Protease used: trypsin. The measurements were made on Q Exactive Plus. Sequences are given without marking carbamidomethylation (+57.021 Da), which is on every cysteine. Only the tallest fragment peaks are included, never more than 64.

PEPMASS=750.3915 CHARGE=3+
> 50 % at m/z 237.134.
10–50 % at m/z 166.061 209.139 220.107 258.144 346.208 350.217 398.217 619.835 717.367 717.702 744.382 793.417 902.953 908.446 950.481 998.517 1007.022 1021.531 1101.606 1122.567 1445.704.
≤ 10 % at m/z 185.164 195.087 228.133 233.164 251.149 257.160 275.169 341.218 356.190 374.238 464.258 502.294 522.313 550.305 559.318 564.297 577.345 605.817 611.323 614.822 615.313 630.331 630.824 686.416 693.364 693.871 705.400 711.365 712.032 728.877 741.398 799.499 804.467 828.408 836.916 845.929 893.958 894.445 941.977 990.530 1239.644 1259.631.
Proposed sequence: VHLNIQVGEHTIDYANVAQK (confidence 99%)
Mods: none; Formula: C99H157N29O31; Error: -3.3 ppm; Cleavages seen: 16 of 19; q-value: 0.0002; Measured neutral mass: 2248.153 Da
Ions assigned: 209.14: a2, 228.13: internal-LN, 237.13: b2, 251.15: internal-HL, 257.16: y2-H2O, 258.14: y2-NH3, 275.17: y2, 341.22: internal-LNI, 346.21: y3, 350.22: b3, 356.19: internal-NIQ, 464.26: b4, 559.32: y5, 564.30: b10++, 577.35: b5, 605.82: b11-H2O++, 614.82: b11++, 630.33: y11++, 705.40: b6, 717.37: y19+++, 717.70: y19+++ 13C, 728.88: b13++, 744.38: precursor-H2O+++, 793.42: y7, 804.47: b7, 828.41: y15-NH3++, 836.92: y15++, 845.93: b15++, 893.96: b16-H2O++, 894.45: b16-NH3++, 902.95: b16++, 908.45: y8, 941.98: y17-NH3++, 950.48: y17++, 990.53: b9, 998.52: y18-NH3++, 1007.02: y18++, 1021.53: y9, 1122.57: y10, 1259.63: y11, 1445.70: y13